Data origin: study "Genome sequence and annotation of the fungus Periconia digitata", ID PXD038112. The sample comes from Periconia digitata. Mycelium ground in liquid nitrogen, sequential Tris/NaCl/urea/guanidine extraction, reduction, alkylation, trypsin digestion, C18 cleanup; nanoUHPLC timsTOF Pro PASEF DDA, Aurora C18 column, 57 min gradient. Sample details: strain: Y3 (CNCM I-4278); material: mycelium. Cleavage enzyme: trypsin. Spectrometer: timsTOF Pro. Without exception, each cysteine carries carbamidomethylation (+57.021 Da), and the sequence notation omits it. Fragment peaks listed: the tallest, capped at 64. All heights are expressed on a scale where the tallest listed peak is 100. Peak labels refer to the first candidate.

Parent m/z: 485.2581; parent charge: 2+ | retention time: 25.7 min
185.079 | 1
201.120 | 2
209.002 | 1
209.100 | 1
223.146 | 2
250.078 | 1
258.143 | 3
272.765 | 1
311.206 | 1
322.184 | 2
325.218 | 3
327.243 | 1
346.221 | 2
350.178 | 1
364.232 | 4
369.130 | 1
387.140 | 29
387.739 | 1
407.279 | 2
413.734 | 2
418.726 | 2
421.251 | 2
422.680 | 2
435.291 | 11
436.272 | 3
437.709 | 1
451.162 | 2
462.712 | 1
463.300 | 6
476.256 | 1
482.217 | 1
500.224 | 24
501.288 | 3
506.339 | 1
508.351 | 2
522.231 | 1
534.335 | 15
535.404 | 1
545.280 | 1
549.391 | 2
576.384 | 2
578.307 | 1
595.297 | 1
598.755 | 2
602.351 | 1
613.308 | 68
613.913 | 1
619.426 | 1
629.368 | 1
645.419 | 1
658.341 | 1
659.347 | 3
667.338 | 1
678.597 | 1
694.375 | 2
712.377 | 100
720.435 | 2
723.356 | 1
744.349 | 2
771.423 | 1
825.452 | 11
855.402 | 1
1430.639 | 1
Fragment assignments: {"387.140": "y3", "500.224": "y4", "613.308": "y5", "712.377": "y6", "825.452": "y7", "258.143": "b3", "720.435": "b7", "369.130": "y3-H2O", "482.217": "y4-H2O", "476.256": "prec-H2O^2", "201.120": "internal-SI", "209.100": "internal-HA", "322.184": "internal-LHA", "364.232": "internal-LLH", "463.300": "internal-VLLH"}
Rank 1: GSIVLLHAC - confident, 99%
Mods: only the fixed ones; Bonds covered: 6 of 8; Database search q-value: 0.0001; Source protein: Aspartate aminotransferase (PDIGIT_LOCUS1041, A0A9W4U2J4); Order not shown by the fragments: G1-S2, A8-C9